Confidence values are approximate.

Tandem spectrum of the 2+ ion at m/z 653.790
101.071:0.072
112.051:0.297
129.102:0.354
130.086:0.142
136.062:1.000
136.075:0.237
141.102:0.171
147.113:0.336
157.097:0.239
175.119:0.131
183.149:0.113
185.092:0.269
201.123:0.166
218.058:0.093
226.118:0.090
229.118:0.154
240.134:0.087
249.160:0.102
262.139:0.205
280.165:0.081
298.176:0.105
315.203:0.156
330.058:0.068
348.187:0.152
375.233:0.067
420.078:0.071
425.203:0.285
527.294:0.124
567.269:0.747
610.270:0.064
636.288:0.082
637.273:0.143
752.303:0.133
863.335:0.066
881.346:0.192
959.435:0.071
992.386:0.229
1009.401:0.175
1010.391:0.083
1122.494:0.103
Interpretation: SPIQEN(deam)SSDSNK [0.98]
Mods: deamidation on N6
Elemental formula: C51H83N15O25
Matched intensity: 38%
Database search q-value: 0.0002
Protein: Claudin domain-containing protein 1 (Cldnd1, Q9CQX5)
Protein's organism: Mus musculus
Assignments:
101.071:0.072 imm. Q
112.051:0.297 n/a
129.102:0.354 y1-H2O
130.086:0.142 y1-NH3
136.062:1.000 n/a
136.075:0.237 n/a
141.102:0.171 n/a
147.113:0.336 y1
157.097:0.239 a2
175.119:0.131 n/a
183.149:0.113 n/a
185.092:0.269 b2
201.123:0.166 n/a
218.058:0.093 n/a
226.118:0.090 n/a
229.118:0.154 n/a
240.134:0.087 n/a
249.160:0.102 n/a
262.139:0.205 n/a
280.165:0.081 b3-H2O
298.176:0.105 b3
315.203:0.156 n/a
330.058:0.068 n/a
348.187:0.152 y3
375.233:0.067 n/a
420.078:0.071 n/a
425.203:0.285 n/a
527.294:0.124 n/a
567.269:0.747 n/a
610.270:0.064 y11++
636.288:0.082 n/a
637.273:0.143 y6
752.303:0.133 y7
863.335:0.066 y8-H2O
881.346:0.192 y8
959.435:0.071 n/a
992.386:0.229 y9-NH3
1009.401:0.175 y9
1010.391:0.083 n/a
1122.494:0.103 y10

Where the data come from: Organism(s): Mus musculus. Experimental condition: genotype: wild type. The digestion used trypsin. Mass spectrometer: Q Exactive Plus. Fragmentation method: HCD.